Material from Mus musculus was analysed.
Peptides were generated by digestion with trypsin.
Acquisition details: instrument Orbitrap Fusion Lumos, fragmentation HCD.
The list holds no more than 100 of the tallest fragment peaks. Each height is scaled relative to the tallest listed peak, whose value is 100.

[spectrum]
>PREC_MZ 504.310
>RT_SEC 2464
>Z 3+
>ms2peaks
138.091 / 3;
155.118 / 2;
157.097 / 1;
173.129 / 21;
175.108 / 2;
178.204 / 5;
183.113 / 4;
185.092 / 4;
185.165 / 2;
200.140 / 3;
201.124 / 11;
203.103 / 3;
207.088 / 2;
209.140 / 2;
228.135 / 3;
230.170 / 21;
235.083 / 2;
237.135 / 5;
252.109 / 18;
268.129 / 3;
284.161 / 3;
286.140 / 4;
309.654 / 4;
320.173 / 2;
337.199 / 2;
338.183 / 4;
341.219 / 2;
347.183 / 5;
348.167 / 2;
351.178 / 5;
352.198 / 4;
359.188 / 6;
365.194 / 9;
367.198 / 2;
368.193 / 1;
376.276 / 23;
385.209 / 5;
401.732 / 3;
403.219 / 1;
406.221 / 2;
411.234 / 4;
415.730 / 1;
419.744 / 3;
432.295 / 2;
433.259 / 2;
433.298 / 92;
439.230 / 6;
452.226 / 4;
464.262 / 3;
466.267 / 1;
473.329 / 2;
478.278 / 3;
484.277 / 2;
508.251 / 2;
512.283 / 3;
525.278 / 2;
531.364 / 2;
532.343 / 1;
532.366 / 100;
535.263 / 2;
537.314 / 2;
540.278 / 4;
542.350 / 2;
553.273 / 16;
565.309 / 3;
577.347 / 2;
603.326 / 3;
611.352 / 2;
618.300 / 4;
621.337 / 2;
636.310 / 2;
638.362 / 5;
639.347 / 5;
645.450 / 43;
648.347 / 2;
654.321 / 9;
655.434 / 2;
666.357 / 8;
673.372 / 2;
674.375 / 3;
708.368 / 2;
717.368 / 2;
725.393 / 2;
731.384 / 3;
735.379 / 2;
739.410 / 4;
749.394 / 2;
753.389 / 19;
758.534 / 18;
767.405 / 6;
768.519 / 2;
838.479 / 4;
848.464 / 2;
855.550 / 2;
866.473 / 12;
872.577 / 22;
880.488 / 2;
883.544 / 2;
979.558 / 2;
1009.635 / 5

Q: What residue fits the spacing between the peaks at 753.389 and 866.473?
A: The two peaks differ by 113.084; this matches leucine or isoleucine (L/I), residue mass 113.084.

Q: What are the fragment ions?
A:
mz,ion
376.276,y1 +K[TMT6plex]
433.298,y2 +G
532.366,y3 +V
645.450,y4 +I
758.534,y5 +I
872.577,y6 +N
1009.635,y7 +H
201.124,b2 +VT
403.219,b4 +TT
639.347,b6 +VH
753.389,b7 +N
866.473,b8 +I
979.558,b9 +I
855.550,y6-NH3
183.113,b2-H2O
284.161,b3-H2O
385.209,b4-H2O
484.277,b5-H2O
621.337,b6-H2O
735.379,b7-H2O
368.193,b7-H2O++
848.464,b8-H2O
173.129,a2
611.352,a6
725.393,a7
838.479,a8
157.097,int VG
175.108,int TT-CO
185.092,int TT-H2O
200.140,int NI-CO
203.103,int TT
209.140,int VH-CO
228.135,int NI
237.135,int VH
252.109,int HN
320.173,int TVH-H2O
338.183,int TVH
341.219,int NII
351.178,int VHN
365.194,int HNI
439.230,int TTVH
452.226,int TVHN
464.262,int VHNI
478.278,int HNII
230.170,whole tag

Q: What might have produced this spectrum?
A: VTTTVHNIIVGK[TMT6plex], 99%

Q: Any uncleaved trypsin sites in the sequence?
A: None were missed.

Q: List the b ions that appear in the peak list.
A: b2, b4, b6, b7, b8 and b9.